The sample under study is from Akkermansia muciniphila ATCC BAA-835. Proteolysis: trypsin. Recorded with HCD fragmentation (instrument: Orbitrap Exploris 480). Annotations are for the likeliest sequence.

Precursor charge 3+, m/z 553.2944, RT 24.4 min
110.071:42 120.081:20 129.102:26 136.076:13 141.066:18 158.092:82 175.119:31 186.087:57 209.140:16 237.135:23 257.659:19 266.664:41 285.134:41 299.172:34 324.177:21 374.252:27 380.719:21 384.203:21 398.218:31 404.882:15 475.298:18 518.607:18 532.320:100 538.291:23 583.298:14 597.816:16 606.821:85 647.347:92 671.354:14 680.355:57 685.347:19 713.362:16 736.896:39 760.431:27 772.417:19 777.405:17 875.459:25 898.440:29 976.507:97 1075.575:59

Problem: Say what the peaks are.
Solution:
532.320: y5
976.507: y9
647.347: y6
606.821: y11++
158.092: a2
1075.575: y10
186.087: b2
680.355: y12++
110.071: Imm-H
266.664: y5++
285.134: internal-FH
736.896: y13++
299.172: b3
175.119: y1
398.218: internal-LFH
898.440: b8
760.431: y7
374.252: y3
875.459: y8
538.291: y10++
237.135: internal-HV
380.719: y7++
384.203: internal-FHV
324.177: y6++
120.081: Imm-F
772.417: y14++
257.659: y5-H2O++
475.298: y4
597.816: y11-H2O++
209.140: internal-HV-CO
671.354: y12-H2O++
583.298: b5

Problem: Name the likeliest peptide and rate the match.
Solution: NALFHVTDLDGTAKR
ID confidence: confident

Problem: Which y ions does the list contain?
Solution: y1, y3, y4, y5, y6, y7, y8, y9, y10, y11, y12, y13 and y14.

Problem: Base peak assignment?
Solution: The peak at m/z 532.320 comes from y5, that is, the last 5 residues (GTAKR), charge 1+.

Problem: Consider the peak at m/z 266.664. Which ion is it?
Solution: m/z 266.664 is y5++: the last 5 residues (GTAKR), charge 2+.

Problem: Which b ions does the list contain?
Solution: b2, b3, b5 and b8.